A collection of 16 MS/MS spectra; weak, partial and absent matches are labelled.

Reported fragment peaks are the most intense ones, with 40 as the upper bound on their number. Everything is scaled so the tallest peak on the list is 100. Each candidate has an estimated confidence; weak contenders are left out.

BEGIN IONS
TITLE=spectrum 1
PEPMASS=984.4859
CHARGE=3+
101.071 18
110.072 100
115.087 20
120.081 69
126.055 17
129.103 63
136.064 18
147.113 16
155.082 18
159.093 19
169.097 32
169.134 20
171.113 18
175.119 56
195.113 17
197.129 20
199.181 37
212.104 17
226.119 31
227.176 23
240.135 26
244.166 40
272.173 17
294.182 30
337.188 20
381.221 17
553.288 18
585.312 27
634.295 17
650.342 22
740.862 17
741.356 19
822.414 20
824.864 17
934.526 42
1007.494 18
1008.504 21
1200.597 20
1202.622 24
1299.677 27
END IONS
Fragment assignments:
  147.11 y1 +K
  244.17 y2 +P
  381.22 y3 +H
  1008.50 y9
  1202.62 y11 +PP
  1299.68 y12 +P
  650.34 y12^2
  553.29 b6
  129.10 y1-H2O
  155.08 b2-H2O
  226.12 GPA internal
  294.18 PPV internal
  110.07 H immonium
  120.08 F immonium
Peptide candidates: {"ATPPVSFGPAS(ph)PLHVNPPPPSTDNIHPK": "50%", "AT(ph)PPVSFGPASPLHVNPPPPSTDNIHPK": "25%", "ATPPVS(ph)FGPASPLHVNPPPPSTDNIHPK": "10%"}
The fragments leave the site open.

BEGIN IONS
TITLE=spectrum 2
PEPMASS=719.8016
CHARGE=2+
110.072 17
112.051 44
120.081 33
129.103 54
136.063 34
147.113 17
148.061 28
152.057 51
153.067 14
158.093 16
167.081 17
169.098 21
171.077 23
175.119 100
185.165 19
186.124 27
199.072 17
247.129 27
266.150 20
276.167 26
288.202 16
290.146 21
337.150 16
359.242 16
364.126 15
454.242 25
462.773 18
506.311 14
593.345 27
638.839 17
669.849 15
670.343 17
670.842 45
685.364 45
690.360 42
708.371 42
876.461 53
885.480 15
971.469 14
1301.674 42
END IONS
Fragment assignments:
  175.12 y1 +R
  288.20 y2 +I
  359.24 y3 +A
  506.31 y4 +F
  593.35 y5 +S
  708.37 y6 +D
  158.09 y1-NH3
  690.36 y6-H2O
  876.46 y8-H3PO4
  199.07 b2-H2O
  120.08 F immonium
Peptide candidates: {"ESTM(ox)S(ph)VDSFAIR": "98%"}

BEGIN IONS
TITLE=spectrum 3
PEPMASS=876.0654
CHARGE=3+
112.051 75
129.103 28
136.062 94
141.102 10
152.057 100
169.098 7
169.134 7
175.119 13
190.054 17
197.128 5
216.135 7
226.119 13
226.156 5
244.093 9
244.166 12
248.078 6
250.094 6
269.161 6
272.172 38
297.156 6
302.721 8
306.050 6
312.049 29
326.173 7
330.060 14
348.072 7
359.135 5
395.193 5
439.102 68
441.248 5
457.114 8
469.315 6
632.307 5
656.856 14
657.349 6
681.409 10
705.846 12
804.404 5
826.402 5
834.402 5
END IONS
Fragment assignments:
  175.12 y1 +R
  834.40 y7
  169.10 b2 +AP
  226.12 b3 +G
  297.16 b4 +A
  141.10 a2
  269.16 a4
Peptide candidates: {"APGASKPVEVKDESTS(ph)EDETSNLR": "20%", "APGASKPVEVKDES(ph)TSEDETSNLR": "15%", "APGASKPVEVKDEST(ph)SEDETSNLR": "10%", "other": "55%"}
The fragments leave the site open.

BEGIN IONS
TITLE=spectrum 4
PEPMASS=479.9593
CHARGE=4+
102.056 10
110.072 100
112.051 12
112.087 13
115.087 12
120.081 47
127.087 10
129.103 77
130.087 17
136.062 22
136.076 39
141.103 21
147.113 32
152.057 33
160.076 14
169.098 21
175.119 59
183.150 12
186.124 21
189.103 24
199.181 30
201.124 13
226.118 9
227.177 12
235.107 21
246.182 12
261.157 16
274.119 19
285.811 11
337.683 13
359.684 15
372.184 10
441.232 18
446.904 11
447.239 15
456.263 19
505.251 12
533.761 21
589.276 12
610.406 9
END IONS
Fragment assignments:
  175.12 y1 +R
  130.09 y3^3 +GR
  359.68 y7^2
  285.81 y8^3 +H
  505.25 y10^2 +PG
  533.76 y11^2 +G
  589.28 y12-NH3^2
  274.12 b3-H3PO4
  102.06 E immonium
  110.07 H immonium
  112.09 R-NH3 immonium
  120.08 F immonium
Peptide candidates: {"S(ph)FGVDHQGPGHGGESGRR": "90%"}

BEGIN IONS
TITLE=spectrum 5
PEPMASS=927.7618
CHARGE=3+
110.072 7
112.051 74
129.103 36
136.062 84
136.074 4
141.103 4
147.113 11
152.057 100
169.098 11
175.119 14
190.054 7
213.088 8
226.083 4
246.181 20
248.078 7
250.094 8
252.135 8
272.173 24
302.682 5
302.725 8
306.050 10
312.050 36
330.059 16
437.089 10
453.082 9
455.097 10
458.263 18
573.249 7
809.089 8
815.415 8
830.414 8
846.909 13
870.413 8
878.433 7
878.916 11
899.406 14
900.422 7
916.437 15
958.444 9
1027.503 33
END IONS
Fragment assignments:
  147.11 y1 +K
  246.18 y2 +V
  458.26 y4 +PD
  573.25 b4
  899.41 b8
  1027.50 b9 +K
  129.10 y1-H2O
Peptide candidates: {"(ac)-MENRPASAKPATTASTPSQSST(ph)PDVK": "15%", "(ac)-MENRPASAKPATTAST(ph)PSQSSTPDVK": "10%", "(ac)-MENRPASAKPATTASTPS(ph)QSSTPDVK": "10%", "(ac)-MENRPASAKPATTASTPSQS(ph)STPDVK": "5%", "other": "60%"}
The fragments leave the site open.

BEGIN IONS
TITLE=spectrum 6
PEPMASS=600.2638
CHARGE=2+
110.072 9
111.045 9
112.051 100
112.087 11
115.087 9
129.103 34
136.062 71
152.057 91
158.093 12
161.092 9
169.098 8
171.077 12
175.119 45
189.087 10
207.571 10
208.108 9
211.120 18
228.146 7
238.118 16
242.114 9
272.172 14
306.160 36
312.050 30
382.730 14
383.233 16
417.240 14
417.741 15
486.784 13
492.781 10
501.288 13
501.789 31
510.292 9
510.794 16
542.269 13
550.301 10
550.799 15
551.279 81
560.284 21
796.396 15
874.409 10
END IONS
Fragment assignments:
  175.12 y1 +R
  306.16 y2 +M
  228.15 b2 +AR
  501.29 b5 +VSS
  158.09 y1-NH3
  874.41 y8-H3PO4
  211.12 b2-NH3
  796.40 b8-H3PO4
  551.28 precursor-H3PO4^2
  112.09 R-NH3 immonium
Peptide candidates: {"ARVSSS(ph)PEMR": "40%", "ARVSS(ph)SPEMR": "25%", "ARVS(ph)SSPEMR": "20%"}
The fragments leave the site open.

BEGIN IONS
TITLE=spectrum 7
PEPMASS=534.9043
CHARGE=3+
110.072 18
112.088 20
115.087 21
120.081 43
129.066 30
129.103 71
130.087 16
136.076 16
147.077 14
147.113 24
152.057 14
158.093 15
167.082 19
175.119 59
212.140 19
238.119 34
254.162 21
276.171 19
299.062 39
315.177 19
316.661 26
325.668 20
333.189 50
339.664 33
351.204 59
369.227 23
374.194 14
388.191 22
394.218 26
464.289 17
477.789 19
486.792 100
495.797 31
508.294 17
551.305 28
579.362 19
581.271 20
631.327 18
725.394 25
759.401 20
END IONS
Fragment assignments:
  175.12 y1 +R
  333.19 y3 +TG
  759.40 y7
  551.31 y10^2 +SVR
  631.33 y11^2 +C(cam)
  158.09 y1-NH3
  315.18 y3-H2O
  112.09 R-NH3 immonium
Peptide candidates: {"S(ph)SSC(cam)SVRPTLDTGR": "35%", "SS(ph)SC(cam)SVRPTLDTGR": "30%", "SSS(ph)C(cam)SVRPTLDTGR": "25%"}
The fragments leave the site open.

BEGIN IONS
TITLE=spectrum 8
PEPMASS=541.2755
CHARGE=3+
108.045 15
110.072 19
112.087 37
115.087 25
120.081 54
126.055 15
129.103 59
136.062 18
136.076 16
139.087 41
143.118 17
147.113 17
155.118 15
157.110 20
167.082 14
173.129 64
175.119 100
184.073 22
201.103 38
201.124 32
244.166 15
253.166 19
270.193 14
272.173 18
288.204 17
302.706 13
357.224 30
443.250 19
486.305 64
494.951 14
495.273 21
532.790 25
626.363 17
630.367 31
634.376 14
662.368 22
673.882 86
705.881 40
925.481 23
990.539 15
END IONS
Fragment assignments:
  175.12 y1 +R
  288.20 y2 +I
  486.31 y4 +PT
  201.12 b2 +LS
  157.11 y1-H2O
  270.19 y2-H2O
  626.36 y6-H3PO4
  662.37 y12-H3PO4^2
  705.88 y13-H3PO4^2
  173.13 a2
  357.22 SLR internal
  112.09 R-NH3 immonium
Peptide candidates: {"LSLRPPSM(ox)AS(ph)PTIR": "90%"}

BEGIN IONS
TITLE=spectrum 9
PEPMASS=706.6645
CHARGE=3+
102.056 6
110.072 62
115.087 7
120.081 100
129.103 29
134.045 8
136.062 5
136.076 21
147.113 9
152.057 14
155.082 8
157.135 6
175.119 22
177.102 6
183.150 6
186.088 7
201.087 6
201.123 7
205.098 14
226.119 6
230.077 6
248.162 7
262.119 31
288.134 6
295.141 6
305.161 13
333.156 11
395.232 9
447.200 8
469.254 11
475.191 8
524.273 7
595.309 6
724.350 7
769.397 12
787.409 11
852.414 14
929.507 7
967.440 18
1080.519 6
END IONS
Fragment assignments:
  175.12 y1 +R
  475.19 b4
  787.41 y7-H3PO4
  447.20 a4
  110.07 H immonium
  136.08 Y immonium
Peptide candidates: {"SSYHPIHSGPGLSS(ph)SQQLR": "20%", "SSYHPIHSGPGLS(ph)SSQQLR": "15%", "SSYHPIHSGPGLSSS(ph)QQLR": "15%", "other": "50%"}
The fragments leave the site open.

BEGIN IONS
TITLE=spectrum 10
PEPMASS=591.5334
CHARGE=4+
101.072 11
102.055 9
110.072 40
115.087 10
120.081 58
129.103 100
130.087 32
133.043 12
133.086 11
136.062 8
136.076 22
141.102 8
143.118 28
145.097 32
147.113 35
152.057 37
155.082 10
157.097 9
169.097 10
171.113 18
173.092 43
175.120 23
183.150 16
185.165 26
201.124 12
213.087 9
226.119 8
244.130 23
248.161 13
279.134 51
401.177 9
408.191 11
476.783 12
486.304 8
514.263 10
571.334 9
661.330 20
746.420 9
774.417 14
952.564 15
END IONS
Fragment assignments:
  147.11 y1 +K
  486.30 y4 +PNK
  952.56 y9
  476.78 y9^2
  173.09 b2 +TA
  244.13 b3 +A
  129.10 y1-H2O
  130.09 y1-NH3
  155.08 b2-H2O
  226.12 b3-H2O
  145.10 a2
  102.06 E immonium
Peptide candidates: {"TAAVAES(ph)DDEDVKPGPSKPNKK": "60%", "other": "40%"}

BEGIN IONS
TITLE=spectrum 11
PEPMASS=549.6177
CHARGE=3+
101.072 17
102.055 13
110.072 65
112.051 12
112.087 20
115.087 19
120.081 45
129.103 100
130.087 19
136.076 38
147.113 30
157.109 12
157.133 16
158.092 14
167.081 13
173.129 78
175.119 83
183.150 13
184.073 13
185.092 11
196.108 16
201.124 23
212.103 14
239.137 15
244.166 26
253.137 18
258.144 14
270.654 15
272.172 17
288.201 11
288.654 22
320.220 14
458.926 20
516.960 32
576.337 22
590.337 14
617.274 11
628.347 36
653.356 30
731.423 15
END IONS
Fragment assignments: -
Peptide candidates: unassigned

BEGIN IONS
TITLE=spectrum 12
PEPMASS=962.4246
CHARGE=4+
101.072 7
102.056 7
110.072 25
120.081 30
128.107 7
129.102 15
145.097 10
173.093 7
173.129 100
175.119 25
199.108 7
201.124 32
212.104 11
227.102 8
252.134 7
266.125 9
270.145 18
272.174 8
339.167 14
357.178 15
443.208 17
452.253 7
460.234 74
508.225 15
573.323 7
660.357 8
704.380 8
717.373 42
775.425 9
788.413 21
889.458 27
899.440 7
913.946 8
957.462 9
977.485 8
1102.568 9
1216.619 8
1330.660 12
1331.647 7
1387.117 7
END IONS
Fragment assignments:
  175.12 y1 +R
  460.23 y4 +PGM
  573.32 y5 +I
  660.36 y6 +S
  717.37 y7 +G
  788.41 y8 +A
  889.46 y9 +T
  1102.57 y12 +GGV
  1216.62 y13 +N
  1330.66 y14 +N
  899.44 y19^2
  201.12 b2 +SI
  443.21 y4-NH3
  270.15 b3-H3PO4
  357.18 b4-H3PO4
  977.49 b10-H3PO4
  173.13 a2
  145.10 TA-CO internal
  173.09 TA internal
  212.10 PN internal
  266.13 HQ internal
  101.07 Q immonium
  102.06 E immonium
  110.07 H immonium
  120.08 F immonium
Peptide candidates: {"SIS(ph)SLGNAHQPNFDDEDAASVSGHNNGGVTAGSIPGMR": "60%", "SISS(ph)LGNAHQPNFDDEDAASVSGHNNGGVTAGSIPGMR": "20%", "other": "20%"}
The fragments leave the site open.

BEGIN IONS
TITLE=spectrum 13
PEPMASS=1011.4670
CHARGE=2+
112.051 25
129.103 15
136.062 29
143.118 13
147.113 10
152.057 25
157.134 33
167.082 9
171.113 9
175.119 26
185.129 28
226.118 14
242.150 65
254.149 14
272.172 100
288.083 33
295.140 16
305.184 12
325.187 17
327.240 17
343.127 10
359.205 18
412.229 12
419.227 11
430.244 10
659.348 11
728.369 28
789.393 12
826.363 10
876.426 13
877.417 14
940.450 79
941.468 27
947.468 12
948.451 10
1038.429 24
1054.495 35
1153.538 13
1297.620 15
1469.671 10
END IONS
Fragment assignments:
  175.12 y1 +R
  272.17 y2 +P
  359.21 y3 +S
  430.24 y4 +A
  659.35 y6 +TQ
  1038.43 y9 +PDS(ph)
  185.13 b2 +AI
  242.15 b3 +G
  412.23 y4-H2O
  728.37 y7-H3PO4
  940.45 y9-H3PO4
  1054.50 y10-H3PO4
  1297.62 y13-H3PO4
  157.13 a2
  143.12 IG-CO internal
  171.11 IG internal
Peptide candidates: {"AIGLTGNGSVNPDS(ph)TQASPR": "95%"}

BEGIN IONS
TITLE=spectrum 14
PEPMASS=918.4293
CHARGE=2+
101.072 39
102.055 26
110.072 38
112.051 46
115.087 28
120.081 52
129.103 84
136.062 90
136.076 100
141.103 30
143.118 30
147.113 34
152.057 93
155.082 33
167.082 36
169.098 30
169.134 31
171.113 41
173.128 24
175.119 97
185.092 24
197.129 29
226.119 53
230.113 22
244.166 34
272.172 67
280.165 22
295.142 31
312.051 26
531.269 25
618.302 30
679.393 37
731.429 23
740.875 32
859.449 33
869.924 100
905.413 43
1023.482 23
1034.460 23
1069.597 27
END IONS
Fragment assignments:
  175.12 y1 +R
  531.27 y4 +PMQ
  618.30 y5 +S
  859.45 y7 +LQ
  1069.60 y9 +PI
  171.11 b2 +AV
  740.88 y14-H3PO4^2
  143.12 a2
  101.07 Q immonium
Peptide candidates: {"AVSPGMGS(ph)PILQSPMQR": "80%", "AVS(ph)PGMGSPILQSPMQR": "10%"}
The fragments leave the site open.

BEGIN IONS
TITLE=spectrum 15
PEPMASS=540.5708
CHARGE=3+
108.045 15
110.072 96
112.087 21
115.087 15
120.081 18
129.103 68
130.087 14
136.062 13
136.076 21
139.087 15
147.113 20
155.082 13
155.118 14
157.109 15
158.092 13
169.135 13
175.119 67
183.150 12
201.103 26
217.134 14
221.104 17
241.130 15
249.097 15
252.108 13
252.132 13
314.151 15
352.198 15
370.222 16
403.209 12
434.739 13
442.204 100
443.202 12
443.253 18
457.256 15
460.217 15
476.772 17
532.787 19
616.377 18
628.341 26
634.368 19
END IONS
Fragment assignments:
  175.12 y1 +R
  249.10 b2 +(pyro)-QH
  157.11 y1-H2O
  158.09 y1-NH3
  221.10 a2
  110.07 H immonium
  112.09 R-NH3 immonium
Peptide candidates: {"(pyro)-QHSISHS(ph)NGPVHTR": "20%", "(pyro)-QHS(ph)ISHSNGPVHTR": "10%", "(pyro)-QHSIS(ph)HSNGPVHTR": "10%", "other": "60%"}
The fragments leave the site open.

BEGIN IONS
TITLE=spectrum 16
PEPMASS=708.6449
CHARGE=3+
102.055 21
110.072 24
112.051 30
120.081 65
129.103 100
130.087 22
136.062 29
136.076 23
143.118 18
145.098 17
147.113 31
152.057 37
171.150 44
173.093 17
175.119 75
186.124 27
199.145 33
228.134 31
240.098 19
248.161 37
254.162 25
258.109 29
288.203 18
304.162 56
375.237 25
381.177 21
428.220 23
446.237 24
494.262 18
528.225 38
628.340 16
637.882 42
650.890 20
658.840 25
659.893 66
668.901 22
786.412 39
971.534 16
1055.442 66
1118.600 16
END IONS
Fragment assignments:
  175.12 y1 +R
  304.16 y2 +E
  1055.44 y9
  528.23 y9^2
  258.11 b3-H2O
  102.06 E immonium
  110.07 H immonium
Peptide candidates: {"SSTAS(ph)SLELIPESHEGDER": "15%", "S(ph)STASSLELIPESHEGDER": "15%", "SSTASS(ph)LELIPESHEGDER": "10%", "SS(ph)TASSLELIPESHEGDER": "10%", "other": "50%"}
The fragments leave the site open.

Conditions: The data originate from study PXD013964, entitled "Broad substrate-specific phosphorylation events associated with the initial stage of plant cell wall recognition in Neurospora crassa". Sampled organism(s): Neurospora crassa. Protease: trypsin. Instrument of acquisition: Q Exactive.